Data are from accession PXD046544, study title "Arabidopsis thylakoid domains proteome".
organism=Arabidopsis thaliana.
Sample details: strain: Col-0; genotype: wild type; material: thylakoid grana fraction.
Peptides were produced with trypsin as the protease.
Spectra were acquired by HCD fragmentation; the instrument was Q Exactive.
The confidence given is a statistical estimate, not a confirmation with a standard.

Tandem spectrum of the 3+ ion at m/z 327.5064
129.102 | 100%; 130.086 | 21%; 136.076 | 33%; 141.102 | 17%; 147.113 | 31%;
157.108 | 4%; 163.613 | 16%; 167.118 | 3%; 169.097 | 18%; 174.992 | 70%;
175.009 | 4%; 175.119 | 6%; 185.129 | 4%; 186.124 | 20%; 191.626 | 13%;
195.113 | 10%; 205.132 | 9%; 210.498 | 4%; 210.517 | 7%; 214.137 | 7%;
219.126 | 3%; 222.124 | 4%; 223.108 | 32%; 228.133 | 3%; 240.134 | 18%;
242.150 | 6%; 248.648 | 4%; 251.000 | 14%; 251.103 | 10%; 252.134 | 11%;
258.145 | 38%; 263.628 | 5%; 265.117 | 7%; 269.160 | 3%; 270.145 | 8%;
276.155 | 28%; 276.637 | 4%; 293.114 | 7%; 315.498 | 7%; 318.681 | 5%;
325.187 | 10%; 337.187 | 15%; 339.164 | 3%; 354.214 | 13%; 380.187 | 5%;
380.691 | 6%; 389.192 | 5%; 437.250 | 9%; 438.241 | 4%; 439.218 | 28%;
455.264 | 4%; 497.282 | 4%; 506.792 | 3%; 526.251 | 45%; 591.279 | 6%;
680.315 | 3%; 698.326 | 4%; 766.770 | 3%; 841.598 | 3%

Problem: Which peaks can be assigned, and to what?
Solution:
mz,ion
147.113,y1 +K
276.155,y2 +E
439.218,y3 +Y
526.251,y4 +S
263.628,y4^2
186.124,b2 +GK
354.214,b4 +PA
455.264,b5 +T
228.133,b5^2
129.102,y1-H2O
130.086,y1-NH3
258.145,y2-H2O
389.192,y7-H2O^2
169.097,b2-NH3
337.187,b4-NH3
437.250,b5-H2O
219.126,b5-H2O^2
223.108,internal SY-CO
251.103,internal SY
252.134,internal PAT-H2O
265.117,internal YE-CO
270.145,internal PAT
293.114,internal YE
136.076,immonium Y

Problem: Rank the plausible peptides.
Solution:
1. GKPATSYEK - 0.99

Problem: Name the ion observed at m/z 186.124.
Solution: At m/z 186.124: b2, corresponding to the first 2 residues (GK), charge 1+.

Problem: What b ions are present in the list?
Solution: b2, b4 and b5.

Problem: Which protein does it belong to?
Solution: Probable zinc metalloprotease EGY2, chloroplastic (EGY2, Q9FFK3), residues 217 to 225; it is shared, with other genes numbering 3.

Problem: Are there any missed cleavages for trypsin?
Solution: It has none.